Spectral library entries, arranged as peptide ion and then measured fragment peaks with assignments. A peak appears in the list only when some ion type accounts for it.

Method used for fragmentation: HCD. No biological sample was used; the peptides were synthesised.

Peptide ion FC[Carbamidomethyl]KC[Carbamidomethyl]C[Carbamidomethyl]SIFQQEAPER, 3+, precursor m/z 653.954
[729.3525,1000] "y6"
[601.2932,814] "y5"
[472.2511,726] "y4"
[857.4102,556] "y7"
[401.2138,544] "y3"
[120.0808,512] "immonium F"
[1004.4796,468] "y8"
[956.3777,373] "b7"
[840.3858,276] "y7-NH3"
[276.1337,217] "FQ internal"
[420.2035,212] "y7-H2O^2"
[712.3260,190] "y6-NH3"
[494.2297,183] "y8-NH3^2"
[308.1063,170] "b2"
[843.2941,167] "b6"
[826.8797,166] "y13^2"
[422.1505,131] "b6^2"
[1103.4438,128] "b8"
[502.7440,123] "y8^2"
[616.2563,117] "b9^2"
[175.1190,112] "y1"
[478.6924,103] "b7^2"
[680.2857,97] "b10^2"
[469.6874,95] "b7-H2O^2"
[356.1741,86] "y6-H2O^2"
[987.4542,83] "y8-NH3"
[648.2802,77] "precursor-NH3^3"
[429.2089,77] "y7^2"
[906.8976,74] "y14^2"
[413.1453,69] "b6-H2O^2"
[818.3657,67] "y13-NH3^2"
[711.3417,66] "y6-H2O"
[596.2300,65] "b4"
[938.3652,63] "b7-H2O"
[133.0428,59] "immonium C(cam)"
[1231.5029,59] "b9"
[583.2831,59] "y5-H2O"
[825.2817,58] "b6-H2O"
[839.4016,57] "y7-H2O"
[756.2599,57] "b5"
[384.1876,50] "y3-NH3"
[280.1106,49] "a2"
[928.3792,48] "a7"
[404.1913,48] "FQQ internal"
[365.1807,47] "y6^2"
[744.8050,45] "b11^2"
Conf.: 99%

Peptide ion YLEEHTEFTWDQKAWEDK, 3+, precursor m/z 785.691
[136.0756,1000] "immonium Y"
[129.1023,879] "y1-H2O"
[776.3845,836] "y6"
[249.1606,780] "a2"
[147.1122,444] "y1"
[159.0913,399] "immonium W"
[262.1399,331] "y2"
[911.4241,330] "y14^2 M+1"
[758.3694,313] "y6-H2O"
[1039.9542,308] "y16^2"
[975.4462,308] "y15^2"
[277.1543,295] "b2"
[120.0803,293] "immonium F"
[648.3052,248] "y5"
[1031.4644,244] "b8-H2O"
[110.0712,236] "immonium H"
[779.6841,216] "precursor-H2O^3"
[577.2631,209] "y4"
[910.9288,195] "y14^2"
[391.1849,189] "y3"
[1019.4713,188] "y8"
[130.0860,180] "y1-NH3"
[1205.5691,177] "y9"
[1049.4750,173] "b8"
Conf.: 99%

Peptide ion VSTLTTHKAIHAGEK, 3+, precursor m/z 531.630
[747.4077,1000] "y14^2"
[129.1022,993] "y1-H2O"
[703.8900,652] "y13^2"
[596.8264,348] "y11^2"
[110.0714,292] "immonium H"
[159.1124,267] "a2"
[653.3690,252] "y12^2"
[725.3942,228] "y7"
[147.1128,202] "y1"
[187.1070,193] "b2"
[404.2129,181] "y4"
[541.2731,161] "y5"
[738.4078,157] "y14-H2O^2"
[130.0862,141] "y1-NH3"
[853.4917,141] "y8"
[333.1760,138] "y3"
[270.1448,125] "b3-H2O"
[654.3589,123] "y6"
[546.3008,112] "y10^2"
[495.7786,110] "y9^2"
[102.0543,100] "immonium E"
[694.8849,95] "y13-H2O^2"
[990.5531,84] "y9"
Conf.: 99%

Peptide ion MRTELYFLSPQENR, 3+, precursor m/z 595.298
[120.0809,1000] "immonium F"
[136.0757,966] "immonium Y"
[643.3154,875] "y5"
[730.3453,592] "y6"
[794.3868,583] "b6"
[941.4555,443] "b7"
[322.1611,367] "y5^2"
[913.4603,354] "a7"
[631.3231,346] "b5"
[175.1188,284] "y1"
[766.3906,283] "a6"
[546.2637,275] "y4"
[518.2379,238] "b4"
[843.4259,235] "y7"
[289.1620,232] "y2"
[201.1231,154] "LS internal"
[226.1194,123] "PQ internal"
[418.1998,121] "y3"
[272.1378,93] "y2-NH3"
[173.1282,91] "LS-CO internal"
[626.2909,80] "y5-NH3"
[529.2380,78] "y4-NH3"
[401.1758,77] "y3-NH3"
[185.0907,63] "SP internal"
[603.3244,58] "a5"
[1054.5321,57] "b8"
[713.3207,52] "y6-NH3"
Conf.: 99%

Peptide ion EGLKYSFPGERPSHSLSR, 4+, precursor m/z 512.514
[611.8176,1000] "y11^2"
[120.0808,424] "immonium F"
[563.2914,314] "y10^2"
[408.2143,306] "y11^3"
[462.2670,159] "y4"
[603.3095,152] "y11-NH3^2"
[602.8129,118] "y11-H2O^2"
[660.3346,106] "b6-H2O"
[136.0758,86] "immonium Y"
[110.0713,81] "immonium H"
[678.3466,73] "b6"
[573.3031,70] "b5-H2O"
[728.8683,67] "y13^2"
[685.3521,52] "y12^2"
[375.2372,51] "y3"
[554.2863,51] "y10-H2O^2"
[508.2626,50] "precursor-NH3^4"
[175.1190,49] "y1"
[810.4020,45] "y14^2"
[783.4108,44] "y7"
[508.0128,41] "precursor-H2O^4"
[470.2578,36] "y8^2"
[262.1518,31] "y2"
[534.7825,31] "y9^2"
[807.4049,30] "b7-H2O"
[187.0710,25] "b2"
[440.2251,24] "PGER internal"
[583.3011,23] "y15^3"
[526.2681,23] "y9-NH3^2"
[825.4158,23] "b7"
[457.2363,23] "y12^3"
[716.3582,22] "b13-H2O^2 M+1"
[715.8563,22] "b13-H2O^2"
Conf.: 99%

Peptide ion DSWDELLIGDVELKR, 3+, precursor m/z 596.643
[816.4567,1000] "y7"
[159.0916,822] "immonium W"
[929.5411,542] "y8"
[358.1606,432] "DEL internal"
[175.0713,336] "a2"
[465.2741,278] "y8^2"
[245.0765,271] "DE internal"
[700.3942,251] "y12^2"
[521.8164,223] "y9^2"
[644.4081,199] "y5"
[1042.6262,195] "y9"
[471.2443,194] "DELL internal"
[199.1804,176] "LL-CO internal"
[408.7321,170] "y7^2"
[203.0662,147] "b2"
[578.3587,145] "y10^2"
[545.3395,132] "y4"
[302.1132,120] "WD internal"
[227.1752,118] "LL internal"
[371.1348,115] "b3-H2O"
[759.4355,112] "y6"
[175.1187,110] "y1"
[642.8799,107] "y11^2"
[431.1551,107] "WDE internal"
[416.2978,87] "y3"
[243.1342,86] "EL internal"
[793.4321,82] "y13^2"
[322.7078,70] "y5^2"
[633.8741,64] "y11-H2O^2"
[356.2174,61] "ELL internal"
[246.1233,60] "SW-CO internal"
[544.2393,56] "WDEL internal"
[274.1185,55] "SW internal"
[215.1389,48] "EL-CO internal"
[389.1450,44] "b3"
[303.2140,42] "y2"
[380.2230,38] "y6^2"
[1155.7065,35] "y10"
[217.0813,35] "DE-CO internal"
[486.1631,31] "b4-H2O"
[504.1706,30] "b4"
[784.9169,27] "y13-NH3^2"
Conf.: 99%